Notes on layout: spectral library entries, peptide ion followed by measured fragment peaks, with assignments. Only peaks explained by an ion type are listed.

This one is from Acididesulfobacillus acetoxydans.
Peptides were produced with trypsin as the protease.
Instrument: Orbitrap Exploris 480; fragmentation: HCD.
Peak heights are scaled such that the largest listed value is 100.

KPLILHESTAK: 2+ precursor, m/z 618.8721
110.072/21 <Imm-H>
129.103/100 <y1-H2O>
147.113/22 <y1>
388.221/51 <y4-H2O>
452.325/10 <b4>
554.823/39 <y10^2>
609.864/17 <p-H2O^2>
610.359/20 <p-NH3^2>
672.332/18 <y6>
785.422/28 <y7>
898.511/24 <y8>
1011.595/28 <y9>
1108.647/51 <y10>
Assignment confidence: very strong, 99%

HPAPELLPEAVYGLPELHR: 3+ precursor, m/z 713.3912
110.072/22 <Imm-H>
136.076/71 <Imm-Y>
175.120/26 <y1>
235.120/19 <b2>
298.142/41 <int. APE>
326.184/31 <y5^2>
492.766/29 <b9^2>
528.280/17 <b10^2>
645.339/15 <b6>
651.363/100 <y5>
740.409/16 <b7-H2O>
758.423/78 <b7>
764.438/20 <y6>
821.466/83 <y7>
1055.562/42 <b10>
1083.596/21 <y9>
1154.628/41 <b11>
1380.734/20 <y12>
Assignment confidence: very strong, 99%

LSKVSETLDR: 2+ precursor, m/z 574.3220
173.130/7 <a2>
175.120/15 <y1>
198.126/3 <int. SK-H2O>
201.125/4 <b2>
216.136/23 <int. SK>
311.211/3 <b3-H2O>
315.207/4 <int. SKV>
329.221/6 <b3>
400.297/3 <a4>
410.279/9 <b4-H2O>
428.289/18 <b4>
465.753/6 <y8-NH3^2>
474.265/36 <y8^2>
504.279/12 <y4>
508.770/4 <y9-H2O^2>
517.785/25 <y9^2>
565.312/14 <p-H2O^2>
633.328/9 <y5>
720.357/100 <y6>
819.425/67 <y7>
947.519/12 <y8>
1034.548/8 <y9>
Assignment confidence: very strong, 99%

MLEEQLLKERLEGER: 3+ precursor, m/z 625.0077
102.056/9 <Imm-E>
104.053/23 <Imm-M>
175.120/19 <y1>
217.138/54 <a2>
243.135/5 <int. LE>
245.133/17 <b2>
361.184/5 <y3>
374.176/5 <b3>
508.783/8 <y8^2>
543.629/7 <y13^3>
565.323/10 <y9^2>
581.320/17 <y14^3>
621.865/13 <y10^2>
685.894/24 <y11^2>
741.904/5 <y12-NH3^2>
742.390/6 <y6-NH3>
750.418/38 <y12^2>
805.928/10 <y13-H2O^2>
806.434/16 <y13-H2O^2 M+1>
814.939/100 <y13^2>
862.967/5 <y14-NH3^2>
871.482/35 <y14^2>
Assignment confidence: very strong, 99%